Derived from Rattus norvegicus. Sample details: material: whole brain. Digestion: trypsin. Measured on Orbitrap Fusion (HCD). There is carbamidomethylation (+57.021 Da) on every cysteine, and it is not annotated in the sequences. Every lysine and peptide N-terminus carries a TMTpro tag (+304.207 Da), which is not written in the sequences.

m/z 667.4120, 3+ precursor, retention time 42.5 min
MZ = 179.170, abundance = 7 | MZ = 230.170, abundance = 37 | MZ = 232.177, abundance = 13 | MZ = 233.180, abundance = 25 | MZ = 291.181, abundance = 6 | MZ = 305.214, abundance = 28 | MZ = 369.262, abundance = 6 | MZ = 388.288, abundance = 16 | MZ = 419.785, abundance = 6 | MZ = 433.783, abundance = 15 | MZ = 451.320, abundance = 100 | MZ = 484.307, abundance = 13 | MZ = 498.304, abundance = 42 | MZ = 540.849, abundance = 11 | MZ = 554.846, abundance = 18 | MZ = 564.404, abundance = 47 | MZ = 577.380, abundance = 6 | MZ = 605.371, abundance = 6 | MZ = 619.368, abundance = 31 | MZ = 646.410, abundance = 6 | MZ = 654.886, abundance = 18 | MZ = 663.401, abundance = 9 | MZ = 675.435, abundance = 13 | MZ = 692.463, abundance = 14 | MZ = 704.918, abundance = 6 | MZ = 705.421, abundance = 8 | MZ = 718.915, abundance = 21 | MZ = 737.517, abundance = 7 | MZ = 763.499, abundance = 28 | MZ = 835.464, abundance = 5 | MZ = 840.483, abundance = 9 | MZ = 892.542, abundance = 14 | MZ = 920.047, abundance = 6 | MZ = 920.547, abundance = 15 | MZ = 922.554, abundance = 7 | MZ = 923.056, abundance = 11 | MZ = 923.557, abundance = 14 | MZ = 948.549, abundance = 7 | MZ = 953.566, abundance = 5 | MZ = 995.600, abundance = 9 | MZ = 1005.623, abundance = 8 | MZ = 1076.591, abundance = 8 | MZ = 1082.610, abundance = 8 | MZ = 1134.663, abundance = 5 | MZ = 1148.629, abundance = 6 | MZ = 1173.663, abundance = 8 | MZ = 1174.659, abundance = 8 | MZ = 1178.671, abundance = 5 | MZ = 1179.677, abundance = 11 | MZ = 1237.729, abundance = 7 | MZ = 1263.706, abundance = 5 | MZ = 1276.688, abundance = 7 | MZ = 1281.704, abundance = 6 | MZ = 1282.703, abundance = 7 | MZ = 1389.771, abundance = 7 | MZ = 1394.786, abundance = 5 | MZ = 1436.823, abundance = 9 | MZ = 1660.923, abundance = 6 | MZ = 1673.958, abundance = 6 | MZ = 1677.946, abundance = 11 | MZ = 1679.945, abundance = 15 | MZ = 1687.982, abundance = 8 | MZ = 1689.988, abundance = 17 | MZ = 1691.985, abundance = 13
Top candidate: KEEIEAQIK (almost certain, 99%)
Theoretical neutral mass: 1999.2135 Da
Cleavages seen: 8 of 8
Protein match: 26S proteasome non-ATPase regulatory subunit 9 (Psmd9, Q9WTV5)
Position in protein: 30-38
Annotated peaks: whole tag = 305.21 | b1++ = 369.26 | b2++ = 433.78 | y1+ = 451.32 | b3++ = 498.30 | b4++ = 554.85 | y2+ = 564.40 | b5++ = 619.37 | b6++ = 654.89 | y3-NH3+ = 675.44 | y3+ = 692.46 | b7++ = 718.92 | b1+ = 737.52 | y4+ = 763.50 | y5+ = 892.54 | b3+ = 995.60 | y6+ = 1005.62 | y7+ = 1134.66 | b5+ = 1237.73 | y8+ = 1263.71 | b7+ = 1436.82